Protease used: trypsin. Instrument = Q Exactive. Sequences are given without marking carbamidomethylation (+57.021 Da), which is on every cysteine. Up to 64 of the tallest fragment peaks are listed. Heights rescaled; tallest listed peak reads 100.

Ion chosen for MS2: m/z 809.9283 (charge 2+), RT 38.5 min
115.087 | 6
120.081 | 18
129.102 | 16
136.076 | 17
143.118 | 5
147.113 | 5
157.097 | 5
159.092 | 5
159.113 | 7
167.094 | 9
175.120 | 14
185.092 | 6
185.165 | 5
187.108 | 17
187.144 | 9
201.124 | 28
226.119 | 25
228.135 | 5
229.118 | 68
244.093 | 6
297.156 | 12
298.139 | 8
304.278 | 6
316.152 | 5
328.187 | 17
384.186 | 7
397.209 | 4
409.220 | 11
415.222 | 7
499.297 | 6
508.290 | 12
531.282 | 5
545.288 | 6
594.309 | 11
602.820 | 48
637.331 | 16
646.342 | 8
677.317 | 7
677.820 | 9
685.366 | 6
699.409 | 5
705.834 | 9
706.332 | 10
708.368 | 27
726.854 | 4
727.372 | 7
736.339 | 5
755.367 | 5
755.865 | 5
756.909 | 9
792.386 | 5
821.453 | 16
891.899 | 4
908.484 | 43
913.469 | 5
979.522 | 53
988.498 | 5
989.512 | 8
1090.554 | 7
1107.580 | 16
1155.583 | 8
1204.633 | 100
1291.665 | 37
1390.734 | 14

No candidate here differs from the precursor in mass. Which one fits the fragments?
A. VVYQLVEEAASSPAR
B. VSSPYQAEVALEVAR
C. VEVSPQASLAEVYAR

C (VEVSPQASLAEVYAR).

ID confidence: high
Fragment matches: 1204.633 -> y(11) | 229.118 -> b(2) | 979.522 -> y(9) | 602.820 -> y(11)^2 | 908.484 -> y(8) | 1291.665 -> y(12) | 201.124 -> a(2) | 708.368 -> y(6) | 226.119 -> int PQ | 136.076 -> imm. Y | 328.187 -> b(3) | 187.108 -> int VS | 1107.580 -> y(10) | 821.453 -> y(7) | 637.331 -> y(5) | 175.120 -> y(1) | 1390.734 -> y(13) | 297.156 -> int PQA | 508.290 -> y(4) | 594.309 -> y(11)-17^2 | 409.220 -> y(3) | 298.139 -> int EVS-18 | 646.342 -> y(12)^2 | 415.222 -> b(4) | 159.113 -> int VS-28 | 384.186 -> int SPQA | 1090.554 -> y(10)-17 | 185.092 -> int SP | 545.288 -> y(10)-18^2 | 316.152 -> int EVS | 157.097 -> int SP-28 | 397.209 -> b(4)-18